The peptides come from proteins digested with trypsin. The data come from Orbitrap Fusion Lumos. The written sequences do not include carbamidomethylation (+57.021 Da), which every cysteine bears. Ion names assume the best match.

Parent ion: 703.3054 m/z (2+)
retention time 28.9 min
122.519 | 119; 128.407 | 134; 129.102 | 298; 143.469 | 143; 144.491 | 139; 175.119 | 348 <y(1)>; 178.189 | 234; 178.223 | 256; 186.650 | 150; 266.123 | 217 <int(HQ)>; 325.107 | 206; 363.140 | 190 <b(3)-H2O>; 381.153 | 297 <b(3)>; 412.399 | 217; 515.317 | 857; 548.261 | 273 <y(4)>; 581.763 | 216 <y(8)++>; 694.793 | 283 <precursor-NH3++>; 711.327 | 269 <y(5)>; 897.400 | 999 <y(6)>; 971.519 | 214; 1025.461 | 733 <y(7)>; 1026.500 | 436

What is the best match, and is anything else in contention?
ENHQWYVCNR - very high, 99%